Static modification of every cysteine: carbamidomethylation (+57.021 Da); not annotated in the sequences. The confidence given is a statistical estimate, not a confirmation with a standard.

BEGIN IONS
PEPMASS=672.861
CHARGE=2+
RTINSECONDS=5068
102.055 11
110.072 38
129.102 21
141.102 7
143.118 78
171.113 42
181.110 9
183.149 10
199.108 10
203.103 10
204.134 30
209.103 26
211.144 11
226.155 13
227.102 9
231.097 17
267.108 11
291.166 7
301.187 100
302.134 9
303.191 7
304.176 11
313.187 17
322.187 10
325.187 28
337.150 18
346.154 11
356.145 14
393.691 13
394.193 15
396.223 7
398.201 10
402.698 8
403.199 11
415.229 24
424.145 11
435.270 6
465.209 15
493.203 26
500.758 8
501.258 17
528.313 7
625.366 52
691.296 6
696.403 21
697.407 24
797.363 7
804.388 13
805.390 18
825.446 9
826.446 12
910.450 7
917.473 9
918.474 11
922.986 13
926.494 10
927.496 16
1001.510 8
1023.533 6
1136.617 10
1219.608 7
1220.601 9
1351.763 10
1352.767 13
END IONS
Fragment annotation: no ion series assigned
Sequence: none found

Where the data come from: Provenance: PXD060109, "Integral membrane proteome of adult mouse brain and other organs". Sample species: Mus musculus. Sample details: genotype: wild type; material: bladder; extract: integral membrane fraction (carbonate-extracted); time: adult. Enzyme used for proteolysis: trypsin.